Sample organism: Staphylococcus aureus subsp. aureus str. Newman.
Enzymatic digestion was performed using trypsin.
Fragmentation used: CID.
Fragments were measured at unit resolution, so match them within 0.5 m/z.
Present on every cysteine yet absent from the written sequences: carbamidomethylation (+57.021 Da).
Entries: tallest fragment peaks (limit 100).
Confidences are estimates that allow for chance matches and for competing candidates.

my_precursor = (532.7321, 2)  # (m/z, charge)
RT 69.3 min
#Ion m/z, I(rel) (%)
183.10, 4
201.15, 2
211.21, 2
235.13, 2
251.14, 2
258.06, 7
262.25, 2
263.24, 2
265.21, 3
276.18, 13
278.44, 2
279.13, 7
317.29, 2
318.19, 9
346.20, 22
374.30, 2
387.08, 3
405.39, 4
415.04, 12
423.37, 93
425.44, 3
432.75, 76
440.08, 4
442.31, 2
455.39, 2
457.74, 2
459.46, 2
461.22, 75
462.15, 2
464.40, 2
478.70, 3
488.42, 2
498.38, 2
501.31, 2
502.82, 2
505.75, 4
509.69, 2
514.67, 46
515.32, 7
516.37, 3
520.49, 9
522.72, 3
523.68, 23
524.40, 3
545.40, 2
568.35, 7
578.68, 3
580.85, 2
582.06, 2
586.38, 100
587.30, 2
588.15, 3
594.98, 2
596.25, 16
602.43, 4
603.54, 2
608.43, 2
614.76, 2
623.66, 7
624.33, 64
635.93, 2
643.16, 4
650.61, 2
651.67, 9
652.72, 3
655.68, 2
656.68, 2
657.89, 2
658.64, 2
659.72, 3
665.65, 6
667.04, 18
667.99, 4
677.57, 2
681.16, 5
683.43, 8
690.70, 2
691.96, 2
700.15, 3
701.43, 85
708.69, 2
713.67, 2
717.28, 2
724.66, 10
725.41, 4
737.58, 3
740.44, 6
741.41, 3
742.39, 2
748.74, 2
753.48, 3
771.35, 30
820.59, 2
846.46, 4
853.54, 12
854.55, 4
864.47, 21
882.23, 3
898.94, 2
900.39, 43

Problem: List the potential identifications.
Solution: EAYDYFEK
Chance of being right: 0.98

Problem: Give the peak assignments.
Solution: 586.38 y4; 423.37 y3; 701.43 y5; 432.75 y6(2+); 461.22 b4-H2O; 624.33 b5-H2O; 900.39 b7-H2O; 771.35 b6-H2O; 523.68 p-H2O(2+); 346.20 b3-H2O; 864.47 y6; 276.18 y2; 683.43 y5-H2O; 568.35 y4-H2O; 846.46 y6-H2O; 183.10 b2-H2O; 587.30 y4 M+1; 201.15 b2; 462.15 b4-H2O M+1